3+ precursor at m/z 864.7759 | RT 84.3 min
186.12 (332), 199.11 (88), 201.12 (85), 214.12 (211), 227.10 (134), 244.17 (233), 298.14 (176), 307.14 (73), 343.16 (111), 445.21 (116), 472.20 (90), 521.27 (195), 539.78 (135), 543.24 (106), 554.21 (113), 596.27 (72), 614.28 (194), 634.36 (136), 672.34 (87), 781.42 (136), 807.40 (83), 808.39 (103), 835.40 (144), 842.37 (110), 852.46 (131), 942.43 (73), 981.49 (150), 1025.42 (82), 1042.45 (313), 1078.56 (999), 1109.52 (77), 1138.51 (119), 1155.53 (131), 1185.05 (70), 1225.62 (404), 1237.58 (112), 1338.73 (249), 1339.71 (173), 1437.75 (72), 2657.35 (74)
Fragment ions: 186.12: a2, 199.11: int PE-CO, 214.12: b2, 227.10: int PE, 244.17: y2, 298.14: int PEA, 343.16: b3, 445.21: int FPEA, 472.20: b4, 521.27: y5, 539.78: y10^2, 543.24: b5, 596.27: b6-H2O, 614.28: b6, 634.36: y6, 781.42: y7, 842.37: b9, 852.46: y8, 981.49: y9, 1025.42: b11-NH3, 1042.45: b11, 1078.56: y10, 1138.51: b12-NH3, 1155.53: b12, 1225.62: y11, 1237.58: b13-NH3, 1338.73: y12
Candidate sequences: {"NVEEAAGNGAELVLFPEAFIGGYPK": 0.99}
Calculated monoisotopic mass: 2591.2908 Da | Mass error: +5.8 ppm | Intensity explained: 81% | Bonds covered: 17 of 24

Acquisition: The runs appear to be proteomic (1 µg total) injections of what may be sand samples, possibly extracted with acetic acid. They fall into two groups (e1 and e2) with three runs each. Digest: trypsin. Fragmentation method: HCD.